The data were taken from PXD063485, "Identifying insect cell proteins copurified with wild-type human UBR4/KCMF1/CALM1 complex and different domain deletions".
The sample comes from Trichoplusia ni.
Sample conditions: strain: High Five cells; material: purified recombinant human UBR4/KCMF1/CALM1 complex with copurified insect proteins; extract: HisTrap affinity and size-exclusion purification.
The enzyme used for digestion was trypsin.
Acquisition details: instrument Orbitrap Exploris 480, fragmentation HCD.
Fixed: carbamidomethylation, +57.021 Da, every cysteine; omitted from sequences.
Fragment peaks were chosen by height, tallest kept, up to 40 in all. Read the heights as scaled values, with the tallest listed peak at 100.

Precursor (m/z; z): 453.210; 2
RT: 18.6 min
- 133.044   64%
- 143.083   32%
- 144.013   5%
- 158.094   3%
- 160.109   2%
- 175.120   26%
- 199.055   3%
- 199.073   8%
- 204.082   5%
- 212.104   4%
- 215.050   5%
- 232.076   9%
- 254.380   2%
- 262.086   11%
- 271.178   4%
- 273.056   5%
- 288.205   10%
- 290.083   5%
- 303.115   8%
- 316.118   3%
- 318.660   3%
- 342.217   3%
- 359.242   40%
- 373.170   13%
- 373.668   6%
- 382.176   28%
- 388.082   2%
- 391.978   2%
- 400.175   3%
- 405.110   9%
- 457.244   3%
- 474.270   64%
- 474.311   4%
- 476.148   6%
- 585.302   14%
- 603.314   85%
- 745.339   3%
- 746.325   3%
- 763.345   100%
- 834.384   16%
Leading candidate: AACEDALR (prob. 99%)
Modifications: only the fixed ones | Molecular formula: C35H60N12O14S | Theoretical neutral mass: 904.4073 Da | Matched intensity: 91% | Backbone bonds with an ion: 7 of 7
Fragment annotation:
- 763.345: y6
- 603.314: y5
- 474.270: y4
- 133.044: C(cam) immonium
- 359.242: y3
- 143.083: b2
- 382.176: y6++
- 175.120: y1
- 834.384: y7
- 585.302: y5-H2O
- 373.170: y6-H2O++
- 262.086: internal-CE-CO
- 288.205: y2
- 232.076: internal-AC
- 405.110: internal-CED
- 303.115: b3
- 476.148: internal-ACED
- 204.082: internal-AC-CO
- 290.083: internal-CE
- 271.178: y2-NH3
- 746.325: y6-NH3
- 745.339: y6-H2O
- 158.094: y1-NH3
- 316.118: internal-EDA
- 457.244: y4-NH3
- 342.217: y3-NH3